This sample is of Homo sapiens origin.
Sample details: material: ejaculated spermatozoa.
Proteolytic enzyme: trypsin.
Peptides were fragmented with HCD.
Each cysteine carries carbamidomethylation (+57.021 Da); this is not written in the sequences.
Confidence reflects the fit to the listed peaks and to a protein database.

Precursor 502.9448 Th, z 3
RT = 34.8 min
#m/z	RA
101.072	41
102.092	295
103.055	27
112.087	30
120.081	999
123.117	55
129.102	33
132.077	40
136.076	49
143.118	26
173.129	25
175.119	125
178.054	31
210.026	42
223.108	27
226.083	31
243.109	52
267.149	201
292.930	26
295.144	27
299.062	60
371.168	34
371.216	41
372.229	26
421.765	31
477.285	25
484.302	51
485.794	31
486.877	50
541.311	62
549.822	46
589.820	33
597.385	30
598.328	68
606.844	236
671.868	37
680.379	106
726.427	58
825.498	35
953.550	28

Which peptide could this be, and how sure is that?
FFNQQVEILGRR (99%)

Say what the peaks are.
imm Q	101.072
imm R-NH3	112.087
imm F	120.081
y1	175.119
NQ internal	243.109
a2	267.149
b2	295.144
NQQ internal	371.168
y3-NH3	371.216
y6^2	372.229
y7^2	421.765
y8-NH3^2	477.285
y4-NH3	484.302
y8^2	485.794
y9-NH3^2	541.311
y9^2	549.822
y5-NH3	597.385
y10-NH3^2	598.328
y10^2	606.844
y11-NH3^2	671.868
y11^2	680.379
y6-NH3	726.427
y7-NH3	825.498
y8-NH3	953.550